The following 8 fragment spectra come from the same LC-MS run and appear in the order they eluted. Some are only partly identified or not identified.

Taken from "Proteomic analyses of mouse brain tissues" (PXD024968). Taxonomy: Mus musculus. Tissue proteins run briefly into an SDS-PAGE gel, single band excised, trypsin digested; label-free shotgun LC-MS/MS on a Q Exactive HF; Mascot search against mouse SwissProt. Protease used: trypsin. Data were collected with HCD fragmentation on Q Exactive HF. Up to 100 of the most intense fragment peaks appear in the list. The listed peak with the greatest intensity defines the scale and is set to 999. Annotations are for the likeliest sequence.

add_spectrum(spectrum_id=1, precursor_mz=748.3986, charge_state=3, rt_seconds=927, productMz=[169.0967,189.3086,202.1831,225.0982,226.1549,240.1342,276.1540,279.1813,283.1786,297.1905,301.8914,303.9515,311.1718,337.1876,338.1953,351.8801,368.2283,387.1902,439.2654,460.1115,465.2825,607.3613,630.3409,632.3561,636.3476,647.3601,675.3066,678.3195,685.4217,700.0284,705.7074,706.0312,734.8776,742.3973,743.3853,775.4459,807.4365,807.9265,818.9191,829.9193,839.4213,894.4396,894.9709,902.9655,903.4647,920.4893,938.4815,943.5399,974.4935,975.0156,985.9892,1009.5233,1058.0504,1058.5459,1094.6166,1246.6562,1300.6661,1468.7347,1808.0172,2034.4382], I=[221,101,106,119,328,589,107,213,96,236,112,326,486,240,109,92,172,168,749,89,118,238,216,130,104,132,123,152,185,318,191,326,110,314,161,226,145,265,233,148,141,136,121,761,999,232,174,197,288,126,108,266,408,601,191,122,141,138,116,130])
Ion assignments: no ion series assigned
Match: no peptide assigned

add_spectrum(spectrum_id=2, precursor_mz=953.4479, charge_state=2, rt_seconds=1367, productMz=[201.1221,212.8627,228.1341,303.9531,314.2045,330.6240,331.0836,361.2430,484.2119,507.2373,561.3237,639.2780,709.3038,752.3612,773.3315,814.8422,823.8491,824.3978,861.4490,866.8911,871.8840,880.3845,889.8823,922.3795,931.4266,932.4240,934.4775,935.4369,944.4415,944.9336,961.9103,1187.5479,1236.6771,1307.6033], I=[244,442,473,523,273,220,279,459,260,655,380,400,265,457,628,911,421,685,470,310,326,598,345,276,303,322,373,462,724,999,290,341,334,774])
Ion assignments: 228.1341 [b2+], 361.2430 [y3+], 561.3237 [y5+], 639.2780 [b6-NH3+], 773.3315 [b13++], 814.8422 [b14-H2O++], 823.8491 [b14++], 861.4490 [y7+], 871.8840 [b15-NH3++], 880.3845 [b15++], 944.4415 [prec-H2O++], 944.9336 [prec-NH3++], 1307.6033 [y11+]
Match: LNFSHGTHEYHAETIK plus a sodium ion in place of a proton (+21.982 Da), site not determined
ID confidence: 40%
Could also be: other, probability 60%

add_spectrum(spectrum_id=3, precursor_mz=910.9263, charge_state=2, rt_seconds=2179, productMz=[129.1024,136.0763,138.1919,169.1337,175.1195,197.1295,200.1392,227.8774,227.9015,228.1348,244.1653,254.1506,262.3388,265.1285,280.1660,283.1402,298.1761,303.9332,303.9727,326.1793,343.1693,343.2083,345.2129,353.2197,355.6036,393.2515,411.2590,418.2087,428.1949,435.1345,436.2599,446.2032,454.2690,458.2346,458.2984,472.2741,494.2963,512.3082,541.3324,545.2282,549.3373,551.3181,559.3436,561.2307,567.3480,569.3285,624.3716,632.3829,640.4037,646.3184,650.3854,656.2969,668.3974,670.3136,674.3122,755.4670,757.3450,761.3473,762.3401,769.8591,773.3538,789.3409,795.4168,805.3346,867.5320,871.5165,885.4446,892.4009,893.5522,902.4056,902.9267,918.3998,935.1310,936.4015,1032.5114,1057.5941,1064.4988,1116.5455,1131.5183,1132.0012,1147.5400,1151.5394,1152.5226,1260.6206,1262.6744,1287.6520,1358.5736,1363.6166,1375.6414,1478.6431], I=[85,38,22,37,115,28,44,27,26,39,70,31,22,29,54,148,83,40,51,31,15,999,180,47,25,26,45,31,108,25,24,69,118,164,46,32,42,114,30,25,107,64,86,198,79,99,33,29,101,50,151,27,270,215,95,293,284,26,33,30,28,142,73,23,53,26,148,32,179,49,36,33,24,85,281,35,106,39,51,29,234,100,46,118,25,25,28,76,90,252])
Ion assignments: 136.0763 [imm. Y], 175.1195 [y1+], 265.1285 [b3-H2O+], 283.1402 [b3+], 326.1793 [y3-NH3+], 343.2083 [y3+], 418.2087 [a4+], 428.1949 [b4-H2O+], 446.2032 [b4+], 458.2346 [y4+], 561.2307 [b5+], 646.3184 [a6+], 656.2969 [b6-H2O+], 670.3136 [y6+], 674.3122 [b6+], 757.3450 [y7+], 761.3473 [y13-NH3++], 769.8591 [y13++], 789.3409 [b7+], 885.4446 [y8+], 902.4056 [prec-NH3++], 918.3998 [b8-H2O+], 936.4015 [b8+], 1032.5114 [y9+], 1064.4988 [b9+], 1147.5400 [y10+], 1151.5394 [b10+], 1260.6206 [y11+], 1363.6166 [b12+], 1375.6414 [y12+], 1478.6431 [b13+]
Match: N[Ammonia-loss]GKYDLDFKSPDDPAR
ID confidence: 70%
Could also be: other, probability 30%

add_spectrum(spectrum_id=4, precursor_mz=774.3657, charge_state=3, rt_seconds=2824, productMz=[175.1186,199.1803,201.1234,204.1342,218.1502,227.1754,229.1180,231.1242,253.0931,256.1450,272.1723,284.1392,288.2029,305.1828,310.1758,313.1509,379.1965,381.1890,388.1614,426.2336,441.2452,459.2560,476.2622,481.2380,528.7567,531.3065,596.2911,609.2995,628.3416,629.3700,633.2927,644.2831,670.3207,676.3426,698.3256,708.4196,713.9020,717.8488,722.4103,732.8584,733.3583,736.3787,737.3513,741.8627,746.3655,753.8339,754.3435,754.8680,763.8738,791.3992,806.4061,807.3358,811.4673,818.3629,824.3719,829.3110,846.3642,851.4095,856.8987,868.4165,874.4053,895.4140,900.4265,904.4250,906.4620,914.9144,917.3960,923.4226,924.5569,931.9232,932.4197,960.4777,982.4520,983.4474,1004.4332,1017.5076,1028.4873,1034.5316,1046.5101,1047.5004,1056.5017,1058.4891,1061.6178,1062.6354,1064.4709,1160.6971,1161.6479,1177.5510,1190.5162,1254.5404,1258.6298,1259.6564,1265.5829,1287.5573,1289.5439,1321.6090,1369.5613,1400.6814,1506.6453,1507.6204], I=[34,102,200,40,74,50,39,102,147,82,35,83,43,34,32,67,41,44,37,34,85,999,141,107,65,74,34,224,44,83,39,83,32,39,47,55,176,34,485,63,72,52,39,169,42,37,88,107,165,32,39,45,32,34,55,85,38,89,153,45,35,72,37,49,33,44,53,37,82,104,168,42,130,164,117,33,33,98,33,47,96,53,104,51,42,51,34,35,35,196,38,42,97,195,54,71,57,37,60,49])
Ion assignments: no ion series assigned
Match: no confident match

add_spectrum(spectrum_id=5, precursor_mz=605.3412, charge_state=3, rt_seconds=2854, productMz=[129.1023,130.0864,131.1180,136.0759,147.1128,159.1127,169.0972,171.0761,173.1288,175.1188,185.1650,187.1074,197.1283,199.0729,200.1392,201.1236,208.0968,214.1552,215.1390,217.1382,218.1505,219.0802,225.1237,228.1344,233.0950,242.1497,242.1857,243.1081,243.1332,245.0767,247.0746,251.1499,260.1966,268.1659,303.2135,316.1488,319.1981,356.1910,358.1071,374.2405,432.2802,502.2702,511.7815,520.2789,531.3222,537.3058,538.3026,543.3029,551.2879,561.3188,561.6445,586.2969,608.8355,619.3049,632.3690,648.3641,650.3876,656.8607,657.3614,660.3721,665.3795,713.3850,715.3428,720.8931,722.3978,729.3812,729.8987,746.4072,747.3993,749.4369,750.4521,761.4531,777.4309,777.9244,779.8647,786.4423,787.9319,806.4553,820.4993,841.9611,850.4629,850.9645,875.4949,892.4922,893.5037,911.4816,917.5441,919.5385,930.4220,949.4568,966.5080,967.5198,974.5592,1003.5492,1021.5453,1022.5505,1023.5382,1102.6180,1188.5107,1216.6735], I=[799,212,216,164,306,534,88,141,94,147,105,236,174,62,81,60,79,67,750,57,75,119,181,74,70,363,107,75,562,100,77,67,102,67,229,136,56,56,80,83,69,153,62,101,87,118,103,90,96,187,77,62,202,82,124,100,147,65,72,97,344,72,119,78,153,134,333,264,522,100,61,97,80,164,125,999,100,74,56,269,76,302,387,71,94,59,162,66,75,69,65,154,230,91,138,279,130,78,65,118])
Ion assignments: 129.1023 [y1-H2O+], 130.0864 [y1-NH3+], 147.1128 [y1+], 214.1552 [a2+], 225.1237 [b2-NH3+], 242.1497 [b2+], 303.2135 [y2+], 356.1910 [int(LNQ)], 531.3222 [y4+], 543.3029 [y9-NH3++], 608.8355 [y10++], 656.8607 [y11-NH3++], 657.3614 [y11-NH3++ iso1], 660.3721 [y5+], 665.3795 [y11++], 720.8931 [y12-H2O++], 729.3812 [y6-H2O+], 729.8987 [y12++], 747.3993 [y6+], 777.4309 [y13-H2O++], 777.9244 [y13-NH3++], 786.4423 [y13++], 841.9611 [y14-NH3++], 850.4629 [y14++], 850.9645 [y14++ iso1], 875.4949 [y7+], 974.5592 [y8+], 1102.6180 [y9+], 1216.6735 [y10+]
Match: IQLELNQVKSEIDRK selected as M+1
ID confidence: 70%
Could also be: IQ[Deamidated]LELNQVKSEIDRK, probability 15%

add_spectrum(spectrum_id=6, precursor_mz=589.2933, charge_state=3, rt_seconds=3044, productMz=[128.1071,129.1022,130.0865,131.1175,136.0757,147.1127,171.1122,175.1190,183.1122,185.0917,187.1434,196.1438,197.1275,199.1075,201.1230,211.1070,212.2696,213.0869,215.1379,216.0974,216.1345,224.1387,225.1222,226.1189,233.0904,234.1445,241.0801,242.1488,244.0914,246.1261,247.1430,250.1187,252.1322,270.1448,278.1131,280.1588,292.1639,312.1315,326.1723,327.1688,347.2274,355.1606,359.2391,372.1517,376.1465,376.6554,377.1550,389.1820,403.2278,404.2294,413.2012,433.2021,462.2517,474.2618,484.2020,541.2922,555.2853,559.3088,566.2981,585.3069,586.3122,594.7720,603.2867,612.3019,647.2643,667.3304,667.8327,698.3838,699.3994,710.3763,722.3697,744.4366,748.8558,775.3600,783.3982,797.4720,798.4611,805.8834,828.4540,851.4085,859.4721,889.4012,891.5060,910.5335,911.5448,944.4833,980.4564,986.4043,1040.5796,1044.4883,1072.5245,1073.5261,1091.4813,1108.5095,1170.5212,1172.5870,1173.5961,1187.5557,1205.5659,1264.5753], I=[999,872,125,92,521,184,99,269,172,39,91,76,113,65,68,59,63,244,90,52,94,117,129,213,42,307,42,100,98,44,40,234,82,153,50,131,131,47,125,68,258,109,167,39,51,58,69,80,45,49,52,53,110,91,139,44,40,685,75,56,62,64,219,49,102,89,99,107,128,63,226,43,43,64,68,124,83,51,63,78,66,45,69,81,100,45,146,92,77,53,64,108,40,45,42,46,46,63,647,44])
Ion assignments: 128.1071 [a1+], 129.1022 [y1-H2O+], 130.0865 [y1-NH3+], 136.0757 [imm. Y], 147.1127 [y1+], 183.1122 [int(LS-H2O)], 185.0917 [int(PD-CO)], 201.1230 [int(LS)], 213.0869 [int(PD)], 216.1345 [y2-H2O+], 226.1189 [int(PQ)], 234.1445 [y2+], 242.1488 [a2+], 250.1187 [int(NY-CO)], 252.1322 [b2-H2O+], 270.1448 [b2+], 278.1131 [int(NY)], 280.1588 [y5++], 292.1639 [int(YK)], 326.1723 [int(PDL)], 347.2274 [y3+], 355.1606 [int(PQE)], 376.1465 [int(YPD)], 413.2012 [int(PDLS)], 433.2021 [b3+], 462.2517 [y4+], 484.2020 [int(PQEE)], 541.2922 [y5-H2O+], 559.3088 [y5+], 594.7720 [y10-NH3++], 603.2867 [y10++], 647.2643 [int(PQEEY)], 667.3304 [y11++], 667.8327 [y11++ iso1], 722.3697 [y6+], 748.8558 [y12++], 805.8834 [y13++], 851.4085 [y7+], 980.4564 [y8+], 1044.4883 [b8+], 1091.4813 [y9-NH3+], 1108.5095 [y9+], 1187.5557 [y10-H2O+], 1205.5659 [y10+]
Match: [Acetyl]-LNYKPQEEYPDLSK
ID confidence: 90%
Calculated monoisotopic mass: 1764.8570 Da
Bond coverage: 13 of 13
Protein's organism: Mus musculus

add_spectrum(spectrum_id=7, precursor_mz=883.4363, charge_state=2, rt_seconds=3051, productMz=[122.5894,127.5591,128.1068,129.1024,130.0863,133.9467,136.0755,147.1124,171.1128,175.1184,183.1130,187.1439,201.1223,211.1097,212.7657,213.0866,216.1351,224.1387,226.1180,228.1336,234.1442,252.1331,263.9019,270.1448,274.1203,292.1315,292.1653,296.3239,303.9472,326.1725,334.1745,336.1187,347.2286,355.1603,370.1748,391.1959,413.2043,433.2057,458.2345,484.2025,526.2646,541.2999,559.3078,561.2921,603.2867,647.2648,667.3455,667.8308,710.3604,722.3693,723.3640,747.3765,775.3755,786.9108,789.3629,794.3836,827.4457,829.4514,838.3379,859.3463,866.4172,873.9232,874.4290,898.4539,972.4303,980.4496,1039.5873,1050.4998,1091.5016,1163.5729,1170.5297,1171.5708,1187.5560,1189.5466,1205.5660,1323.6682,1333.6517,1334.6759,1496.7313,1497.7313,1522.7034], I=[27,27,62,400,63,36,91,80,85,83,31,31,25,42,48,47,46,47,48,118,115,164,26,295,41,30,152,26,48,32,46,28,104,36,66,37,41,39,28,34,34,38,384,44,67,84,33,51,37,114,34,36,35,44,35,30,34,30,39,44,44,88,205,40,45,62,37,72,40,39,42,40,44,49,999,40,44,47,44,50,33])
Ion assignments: 128.1068 [a1+], 129.1024 [y1-H2O+], 130.0863 [y1-NH3+], 136.0755 [imm. Y], 147.1124 [y1+], 183.1130 [int(LS-H2O)], 201.1223 [int(LS)], 213.0866 [int(PD)], 216.1351 [y2-H2O+], 226.1180 [int(PQ)], 234.1442 [y2+], 252.1331 [b2-H2O+], 270.1448 [b2+], 292.1653 [int(YK)], 326.1725 [int(PDL)], 347.2286 [y3+], 355.1603 [int(PQE)], 413.2043 [int(PDLS)], 433.2057 [b3+], 458.2345 [b7++], 484.2025 [int(PQEE)], 541.2999 [y5-H2O+], 559.3078 [y5+], 603.2867 [y10++], 647.2648 [int(PQEEY)], 722.3693 [y6+], 874.4290 [prec-H2O++], 980.4496 [y8+], 1091.5016 [y9-NH3+], 1187.5560 [y10-H2O+], 1189.5466 [b9-H2O+], 1205.5660 [y10+], 1333.6517 [y11+], 1496.7313 [y12+], 1497.7313 [y12+ iso1]
Match: [Acetyl]-LNYKPQEEYPDLSK
ID confidence: 85%
Could also be: other, probability 15%
Calculated monoisotopic mass: 1764.8570 Da
Bond coverage: 10 of 13
Protein's organism: Mus musculus

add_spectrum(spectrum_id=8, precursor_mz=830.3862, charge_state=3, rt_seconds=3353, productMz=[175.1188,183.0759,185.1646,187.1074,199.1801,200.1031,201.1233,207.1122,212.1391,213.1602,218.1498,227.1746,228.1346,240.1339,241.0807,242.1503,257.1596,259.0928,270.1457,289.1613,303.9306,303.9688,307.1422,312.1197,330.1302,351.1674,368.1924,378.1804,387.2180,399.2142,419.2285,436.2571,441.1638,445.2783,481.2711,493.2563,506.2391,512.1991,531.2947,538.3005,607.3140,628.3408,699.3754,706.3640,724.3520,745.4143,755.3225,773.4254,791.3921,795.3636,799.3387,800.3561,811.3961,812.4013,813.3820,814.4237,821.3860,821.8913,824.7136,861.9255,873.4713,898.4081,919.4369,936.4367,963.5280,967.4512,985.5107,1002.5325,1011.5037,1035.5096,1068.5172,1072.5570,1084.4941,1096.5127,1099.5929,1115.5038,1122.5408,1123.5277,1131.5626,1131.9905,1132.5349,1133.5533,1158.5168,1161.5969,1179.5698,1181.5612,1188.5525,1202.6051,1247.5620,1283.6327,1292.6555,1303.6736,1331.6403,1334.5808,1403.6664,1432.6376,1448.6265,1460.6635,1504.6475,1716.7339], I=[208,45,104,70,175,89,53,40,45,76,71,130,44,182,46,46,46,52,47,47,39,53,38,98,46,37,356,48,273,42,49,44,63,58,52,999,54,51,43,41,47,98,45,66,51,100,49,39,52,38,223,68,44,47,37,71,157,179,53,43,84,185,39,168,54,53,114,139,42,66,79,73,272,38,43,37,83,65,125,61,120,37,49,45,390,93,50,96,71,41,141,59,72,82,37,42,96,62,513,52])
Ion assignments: 175.1188 [y1+], 199.1801 [a2+], 227.1746 [b2+], 312.1197 [int(EEA-H2O)], 330.1302 [int(EEA)], 387.2180 [y6++], 493.2563 [y8++], 773.4254 [y6+], 824.7136 [prec-NH3+++], 967.4512 [b9+], 985.5107 [y8+], 1131.9905 [y19++], 1188.5525 [y20++], 1504.6475 [b13+], 1716.7339 [b15+]
Match: ILAQMTGTEYMQDPDEEALRR plus a sodium ion in place of a proton (+21.982 Da), site not determined
ID confidence: 40%
Could also be: other, probability 60%